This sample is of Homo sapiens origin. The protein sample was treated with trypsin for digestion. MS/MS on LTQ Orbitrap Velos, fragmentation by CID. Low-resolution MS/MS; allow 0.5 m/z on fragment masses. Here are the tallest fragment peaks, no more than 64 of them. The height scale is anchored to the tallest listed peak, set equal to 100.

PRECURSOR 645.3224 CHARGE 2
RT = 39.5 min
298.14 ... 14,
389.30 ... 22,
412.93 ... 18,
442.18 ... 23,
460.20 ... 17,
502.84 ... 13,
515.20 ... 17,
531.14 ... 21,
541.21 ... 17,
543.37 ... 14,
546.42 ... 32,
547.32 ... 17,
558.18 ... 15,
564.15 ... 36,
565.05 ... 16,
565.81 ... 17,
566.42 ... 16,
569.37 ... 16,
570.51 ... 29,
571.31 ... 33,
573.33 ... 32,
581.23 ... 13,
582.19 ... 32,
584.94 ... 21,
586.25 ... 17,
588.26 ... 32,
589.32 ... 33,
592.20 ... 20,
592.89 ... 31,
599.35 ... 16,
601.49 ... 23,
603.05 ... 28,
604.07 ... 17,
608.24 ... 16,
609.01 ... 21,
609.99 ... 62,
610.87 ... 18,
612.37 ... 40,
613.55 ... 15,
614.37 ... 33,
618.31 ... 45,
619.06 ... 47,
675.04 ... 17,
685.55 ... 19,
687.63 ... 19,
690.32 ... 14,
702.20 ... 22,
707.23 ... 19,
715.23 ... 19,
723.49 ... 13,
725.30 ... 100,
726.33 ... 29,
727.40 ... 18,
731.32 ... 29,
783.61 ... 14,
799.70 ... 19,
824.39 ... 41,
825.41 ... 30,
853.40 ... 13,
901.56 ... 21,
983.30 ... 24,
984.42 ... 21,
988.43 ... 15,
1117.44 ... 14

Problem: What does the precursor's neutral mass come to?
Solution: 1288.630 Da, the result of (m/z minus 1.00728) times 2.

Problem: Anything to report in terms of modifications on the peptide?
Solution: Yes (a heavy SILAC label on K12).

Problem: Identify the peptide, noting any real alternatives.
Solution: SGSSFVHQASFK(+8)
Assignment confidence: 99%

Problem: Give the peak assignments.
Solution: 389.30 -> y3, 460.20 -> y4, 573.33 -> y10 2+, 588.26 -> y5, 702.20 -> b7, 725.30 -> y6, 726.33 -> y6 M+1, 824.39 -> y7, 988.43 -> b10, 1117.44 -> b11-H2O

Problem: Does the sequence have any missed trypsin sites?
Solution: No site was missed.

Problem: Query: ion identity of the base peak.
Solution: The ion observed at m/z 725.30 is y6. It represents the last 6 residues (HQASFK), charge 1+.

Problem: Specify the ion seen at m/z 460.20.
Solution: The peak at m/z 460.20 is the ion y4, which here means the last 4 residues (ASFK), charge 1+.